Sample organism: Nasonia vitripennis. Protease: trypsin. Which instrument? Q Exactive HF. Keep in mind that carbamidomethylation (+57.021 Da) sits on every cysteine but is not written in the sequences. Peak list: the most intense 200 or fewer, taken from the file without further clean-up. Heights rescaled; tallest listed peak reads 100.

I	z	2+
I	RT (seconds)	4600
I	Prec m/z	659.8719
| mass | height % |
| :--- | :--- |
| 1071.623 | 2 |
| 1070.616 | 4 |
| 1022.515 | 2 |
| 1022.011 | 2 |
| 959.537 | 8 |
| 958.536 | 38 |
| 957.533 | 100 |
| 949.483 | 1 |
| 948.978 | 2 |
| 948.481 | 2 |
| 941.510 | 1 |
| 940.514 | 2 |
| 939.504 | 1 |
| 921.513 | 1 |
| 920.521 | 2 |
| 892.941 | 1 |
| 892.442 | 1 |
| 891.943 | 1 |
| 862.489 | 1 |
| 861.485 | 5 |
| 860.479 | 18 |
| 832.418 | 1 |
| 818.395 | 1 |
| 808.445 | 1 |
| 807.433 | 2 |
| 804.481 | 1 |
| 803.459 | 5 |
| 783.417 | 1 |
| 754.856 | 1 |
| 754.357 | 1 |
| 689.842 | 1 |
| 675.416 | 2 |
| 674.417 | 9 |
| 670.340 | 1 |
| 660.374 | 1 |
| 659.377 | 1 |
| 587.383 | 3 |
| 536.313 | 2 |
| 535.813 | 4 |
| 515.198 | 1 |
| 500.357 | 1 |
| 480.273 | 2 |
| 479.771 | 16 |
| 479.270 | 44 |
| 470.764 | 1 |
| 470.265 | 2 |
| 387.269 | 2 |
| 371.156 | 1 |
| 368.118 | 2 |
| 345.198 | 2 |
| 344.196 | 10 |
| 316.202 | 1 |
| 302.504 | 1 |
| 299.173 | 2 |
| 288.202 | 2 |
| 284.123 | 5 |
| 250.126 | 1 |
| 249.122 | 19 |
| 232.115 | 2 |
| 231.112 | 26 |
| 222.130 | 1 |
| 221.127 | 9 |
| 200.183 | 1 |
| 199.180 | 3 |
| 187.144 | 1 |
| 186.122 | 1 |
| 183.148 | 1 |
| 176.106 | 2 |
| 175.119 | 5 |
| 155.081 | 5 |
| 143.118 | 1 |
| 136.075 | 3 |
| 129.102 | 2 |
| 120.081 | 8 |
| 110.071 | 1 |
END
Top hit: FTIPGESSLVLR
Confidence: 0.99
Mods: none; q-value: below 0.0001; Measured neutral mass: 1317.729 Da; Order not shown by the fragments: F1-T2
Peak annotations: imm(F) (120.081), int PG (155.081), y1 (175.119), a2 (221.127), a2 M+1 (222.130), b2-H2O (231.112), b2-H2O M+1 (232.115), b2 (249.122), b2 M+1 (250.126), int PGE (284.123), y2 (288.202), b3-H2O (344.196), b3-H2O M+1 (345.198), int PGES (371.156), y3 (387.269), y9-H2O++ (470.265), y9-H2O++ M+1 (470.764), y9++ (479.270), y9++ M+1 (479.771), y9++ M+2 (480.273), y4 (500.357), y10++ (535.813), y10++ M+1 (536.313), y5 (587.383), y6 (674.417), y6 M+1 (675.416), y7 (803.459), y8 (860.479), y8 M+1 (861.485), y8 M+2 (862.489), y9-NH3 (940.514), y9-NH3 M+1 (941.510), y9 (957.533), y9 M+1 (958.536), y9 M+2 (959.537), y10 (1070.616), y10 M+1 (1071.623)